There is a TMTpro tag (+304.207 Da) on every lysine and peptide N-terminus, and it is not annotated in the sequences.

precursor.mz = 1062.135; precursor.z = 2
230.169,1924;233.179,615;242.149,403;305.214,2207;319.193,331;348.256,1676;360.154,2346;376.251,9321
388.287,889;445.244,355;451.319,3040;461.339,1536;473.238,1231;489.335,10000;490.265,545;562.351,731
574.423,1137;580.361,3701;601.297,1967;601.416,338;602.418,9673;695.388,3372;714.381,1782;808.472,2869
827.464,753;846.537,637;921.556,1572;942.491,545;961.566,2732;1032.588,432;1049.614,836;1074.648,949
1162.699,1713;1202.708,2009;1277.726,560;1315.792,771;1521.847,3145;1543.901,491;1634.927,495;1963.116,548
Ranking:
- AILPFDLQIIDEK 0.99
Elemental formula: C87[13C]14H165N17[15N]4O27
Calculated monoisotopic mass: 2122.2535 Da
Bonds covered: 11 of 12
Protein match: Acyl-coenzyme A synthetase ACSM1, mitochondrial (Acsm1, Q91VA0)
Location: 388-400
Neutral mass: 2122.255 Da
Residues the ladder does not order: P4-F5
Fragment annotation:
b2 489.335
b3 602.418
b1 376.251
y2 580.361
y3 695.388
y10 1521.847
y1 451.319
y4 808.472
b6 961.566
internal PFD 360.154
cleaved tag 305.214
b8 1202.708
internal PFDLQ 601.297
internal PFDLQI 714.381
y7 1162.699
a1 348.256
y5 921.556
a2 461.339
internal LPFD 473.238
a3 574.423
b7 1074.648
y6 1049.614
b9 1315.792
y2-H2O 562.351
b5 846.537
y8 1277.726
y11 1634.927
b11 1543.901
y6-NH3 1032.588
internal LQ 242.149

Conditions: Sample: Mus musculus. Sample details: strain: C57BL/6J; genotype: wild type; mixed in run: ages 6, 15, 24 and 30 months. Digest: trypsin. Acquired on Orbitrap Fusion Lumos.